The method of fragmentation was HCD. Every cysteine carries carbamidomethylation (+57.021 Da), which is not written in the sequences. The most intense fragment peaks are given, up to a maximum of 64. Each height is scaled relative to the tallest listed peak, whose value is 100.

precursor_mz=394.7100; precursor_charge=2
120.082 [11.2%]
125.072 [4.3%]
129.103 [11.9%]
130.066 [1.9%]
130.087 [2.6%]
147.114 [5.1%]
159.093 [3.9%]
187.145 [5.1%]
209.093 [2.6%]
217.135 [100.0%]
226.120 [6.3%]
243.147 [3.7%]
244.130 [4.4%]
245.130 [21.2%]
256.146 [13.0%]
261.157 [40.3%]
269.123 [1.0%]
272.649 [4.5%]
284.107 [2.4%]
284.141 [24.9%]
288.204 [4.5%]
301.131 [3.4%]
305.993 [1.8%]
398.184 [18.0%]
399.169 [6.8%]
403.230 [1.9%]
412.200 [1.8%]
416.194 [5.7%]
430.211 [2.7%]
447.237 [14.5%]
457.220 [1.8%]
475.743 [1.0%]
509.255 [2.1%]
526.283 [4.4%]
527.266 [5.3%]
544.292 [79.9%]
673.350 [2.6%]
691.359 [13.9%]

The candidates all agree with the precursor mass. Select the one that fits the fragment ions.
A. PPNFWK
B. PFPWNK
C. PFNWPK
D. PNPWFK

B; PFPWNK. b and y ion matches: 2 for A, 7 for B, 5 for C and 2 for D.

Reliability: 99%
Fragment ions:
217.135 a2
544.292 y4
261.157 y2
284.141 internal PW
245.130 b2
398.184 internal PWN
447.237 y3
691.359 y5
256.146 internal PW-CO
129.103 y1-H2O
120.082 imm. F
527.266 y4-NH3
147.114 y1
272.649 y4^2+
526.283 y4-H2O
244.130 y2-NH3
159.093 imm. W
243.147 y2-H2O
301.131 internal WN
430.211 y3-NH3
130.087 y1-NH3